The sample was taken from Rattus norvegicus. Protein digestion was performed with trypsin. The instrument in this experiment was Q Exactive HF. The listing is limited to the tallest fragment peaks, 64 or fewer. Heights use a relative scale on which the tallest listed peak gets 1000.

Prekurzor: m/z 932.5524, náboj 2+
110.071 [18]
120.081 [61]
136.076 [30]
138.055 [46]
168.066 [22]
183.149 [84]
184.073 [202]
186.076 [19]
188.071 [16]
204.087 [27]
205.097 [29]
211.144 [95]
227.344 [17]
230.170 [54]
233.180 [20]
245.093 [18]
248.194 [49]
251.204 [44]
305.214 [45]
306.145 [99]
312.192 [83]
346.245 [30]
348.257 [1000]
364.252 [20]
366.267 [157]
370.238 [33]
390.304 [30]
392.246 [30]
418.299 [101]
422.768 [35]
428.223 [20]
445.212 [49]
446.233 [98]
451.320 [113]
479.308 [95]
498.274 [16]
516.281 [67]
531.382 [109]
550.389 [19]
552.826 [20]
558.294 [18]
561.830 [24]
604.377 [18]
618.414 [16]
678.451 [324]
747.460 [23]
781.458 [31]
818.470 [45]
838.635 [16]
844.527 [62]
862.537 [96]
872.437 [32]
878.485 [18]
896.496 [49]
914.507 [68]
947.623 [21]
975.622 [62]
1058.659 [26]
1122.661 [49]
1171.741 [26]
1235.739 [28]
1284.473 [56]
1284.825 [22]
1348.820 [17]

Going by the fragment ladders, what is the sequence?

The precursor is at m/z 932.5524, its charge is 2+, and its neutral mass is 1863.090 Da.

From a start of water plus a proton (19.018), the y ions read from the C-terminal end:
y1 205.097: +186.079 = W
y2 306.145: +101.048 = T
y4 516.281: +210.136 = a mass that would fit L/I + P
The gap from the last y ion to the whole peptide (MH+) is 1347.82, which corresponds to unidentified residues

Take a proton (1.007) as the start and read the b series from the N-terminus:
b1 418.299: +417.292 = L/I with the terminal +304.21
b2 531.382: +113.083 = L/I
b3 678.451: +147.069 = F
b5 862.537: +184.086 = a mass that would fit P + S
b6 975.622: +113.085 = L/I
b7 1122.661: +147.039 = M(+15.99)
b8 1235.739: +113.078 = L/I
b9 1348.820: +113.081 = L/I

What the steps support is (tmtpro)-LLF{184.086}LM(ox)LL{210.136}TW; they leave the rest open. L stands for leucine or isoleucine, which have the same mass.

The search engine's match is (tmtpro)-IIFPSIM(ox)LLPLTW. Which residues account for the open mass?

184.086 Da is PS, whose residues add up to 184.085.
210.136 Da is PL, whose residues add up to 210.137.
The whole peptide comes to 1863.090 Da, against 1863.090 measured.

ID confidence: 99%
Ion assignments: y1 (205.097), y2 (306.145), y4 (516.281), b1 (418.299), b2 (531.382), b3 (678.451), b5 (862.537), b6 (975.622), b7 (1122.661), b8 (1235.739), b9 (1348.820), y4-H2O (498.274), b5-H2O (844.527), b7-CH4SO (1058.659), b8-CH4SO (1171.741), b9-CH4SO (1284.825), a1 (390.304), a6 (947.623), internal PLT (312.192), internal PSIM(ox) (445.212), internal PSIM(ox)L (558.294), F immonium (120.081), intact tag (305.214)